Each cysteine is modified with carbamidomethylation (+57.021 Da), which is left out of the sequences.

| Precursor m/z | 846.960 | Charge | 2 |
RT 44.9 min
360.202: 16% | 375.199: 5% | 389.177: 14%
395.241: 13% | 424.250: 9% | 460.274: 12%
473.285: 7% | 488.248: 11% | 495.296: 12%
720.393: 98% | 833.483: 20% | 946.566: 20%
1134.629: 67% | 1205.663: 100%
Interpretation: AM[Oxidation]LGVAGMLLPEVFTK
Estimated confidence: 90%
Close rivals: none found
PTMs: oxidation on M2
Formula: C77H129N17O21S2
Bonds covered: 5 of 15
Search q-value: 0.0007
Species: Arabidopsis thaliana
Precursor neutral mass: 1691.905 Da
Peptide ends: one end was not made by the enzyme
Matched peaks:
720.393,y6
833.483,y7
946.566,y8
1134.629,y10
1205.663,y11
488.248,b5
495.296,b6-CH4SO

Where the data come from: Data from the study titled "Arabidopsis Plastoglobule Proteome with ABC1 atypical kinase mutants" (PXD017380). This one is from Arabidopsis thaliana. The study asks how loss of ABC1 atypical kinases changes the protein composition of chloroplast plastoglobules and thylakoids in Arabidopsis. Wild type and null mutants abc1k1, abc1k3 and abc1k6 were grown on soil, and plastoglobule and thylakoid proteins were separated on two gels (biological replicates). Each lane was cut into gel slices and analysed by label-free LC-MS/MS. The sample: strain: Col-0; time: 2.5 weeks growth; medium: soil, 16 hour photoperiod. Peptides were produced with trypsin as the protease. For these measurements the instrument was Q Exactive.